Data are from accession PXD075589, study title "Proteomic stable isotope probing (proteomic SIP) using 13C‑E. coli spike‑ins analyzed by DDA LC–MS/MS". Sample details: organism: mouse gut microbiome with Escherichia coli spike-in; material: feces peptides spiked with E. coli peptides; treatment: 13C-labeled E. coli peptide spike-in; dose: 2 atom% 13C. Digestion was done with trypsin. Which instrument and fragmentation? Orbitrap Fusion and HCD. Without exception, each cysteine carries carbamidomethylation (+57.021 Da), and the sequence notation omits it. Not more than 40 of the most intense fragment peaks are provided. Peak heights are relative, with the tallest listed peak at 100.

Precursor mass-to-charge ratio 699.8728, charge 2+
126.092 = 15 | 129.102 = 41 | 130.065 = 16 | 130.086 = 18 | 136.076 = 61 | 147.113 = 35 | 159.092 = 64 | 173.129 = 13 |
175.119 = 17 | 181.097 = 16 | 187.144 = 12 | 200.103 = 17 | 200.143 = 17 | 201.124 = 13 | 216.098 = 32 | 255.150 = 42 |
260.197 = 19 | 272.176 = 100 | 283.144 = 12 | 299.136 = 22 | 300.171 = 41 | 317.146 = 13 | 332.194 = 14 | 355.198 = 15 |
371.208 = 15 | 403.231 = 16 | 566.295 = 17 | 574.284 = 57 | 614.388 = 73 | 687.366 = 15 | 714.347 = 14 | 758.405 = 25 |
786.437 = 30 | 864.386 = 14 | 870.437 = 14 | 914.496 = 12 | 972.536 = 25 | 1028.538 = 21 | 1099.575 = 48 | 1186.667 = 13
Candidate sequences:
* WLANQGDPSAVIK	very strong, 99%
Mods: none
Formula: C63H99N17O19
Monoisotopic mass: 1397.7303 Da
Bond coverage: 7 of 12
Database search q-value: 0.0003
Labelled peaks: 147.113 = y1, 260.197 = y2, 614.388 = y6, 786.437 = y8, 914.496 = y9, 1028.538 = y10, 1099.575 = y11, 300.171 = b2, 371.208 = b3, 129.102 = y1-H2O, 130.086 = y1-NH3, 272.176 = a2, 355.198 = internal-PSAV, 159.092 = imm W